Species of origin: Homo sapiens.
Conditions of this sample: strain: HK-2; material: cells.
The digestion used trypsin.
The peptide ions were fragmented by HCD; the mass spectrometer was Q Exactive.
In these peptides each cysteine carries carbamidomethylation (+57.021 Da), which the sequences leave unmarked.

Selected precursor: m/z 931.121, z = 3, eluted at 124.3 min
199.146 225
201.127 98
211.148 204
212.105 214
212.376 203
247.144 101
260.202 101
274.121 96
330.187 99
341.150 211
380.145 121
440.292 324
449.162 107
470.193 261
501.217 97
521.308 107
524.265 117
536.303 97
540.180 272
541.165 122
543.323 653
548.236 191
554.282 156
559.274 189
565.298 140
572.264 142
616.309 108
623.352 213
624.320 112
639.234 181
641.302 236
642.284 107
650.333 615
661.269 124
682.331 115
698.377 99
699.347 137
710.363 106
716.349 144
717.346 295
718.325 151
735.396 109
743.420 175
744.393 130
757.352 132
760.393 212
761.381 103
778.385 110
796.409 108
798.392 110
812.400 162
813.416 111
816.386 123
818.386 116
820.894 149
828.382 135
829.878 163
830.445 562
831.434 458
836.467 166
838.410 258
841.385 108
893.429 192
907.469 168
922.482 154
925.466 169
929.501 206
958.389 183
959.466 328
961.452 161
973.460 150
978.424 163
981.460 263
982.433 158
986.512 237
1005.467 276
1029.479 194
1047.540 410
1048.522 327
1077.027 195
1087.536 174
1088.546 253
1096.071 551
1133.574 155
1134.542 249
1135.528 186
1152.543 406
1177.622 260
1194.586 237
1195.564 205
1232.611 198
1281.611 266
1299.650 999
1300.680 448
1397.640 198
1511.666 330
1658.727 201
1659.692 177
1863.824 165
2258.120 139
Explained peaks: 536.303 -> y4, 623.352 -> y5, 760.393 -> y6, 831.434 -> y7, 524.265 -> y9 2+, 1194.586 -> y10, 1281.611 -> y11, 641.302 -> y11 2+, 1511.666 -> y13, 1658.727 -> y14, 829.878 -> y14 2+, 981.460 -> y17 2+, 559.274 -> b5, 717.346 -> b7, 929.501 -> b9, 986.512 -> b10, 1133.574 -> b11, 813.416 -> y7-H2O, 1029.479 -> y18-NH3 2+, 812.400 -> b8-H2O
Best match: ISDKDASIVGFFDDSFSEAHSEFLK (almost certain, 99%)
PTMs: none | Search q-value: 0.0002 | Source protein: Protein disulfide-isomerase A3 (PDIA3, P30101) | Protein positions: 149-173 | Species: Homo sapiens | Peptide ends: one end was not made by the enzyme | Order not fixed by the main ion series: I1-D5, A6-S7, S17-E18, E22-K25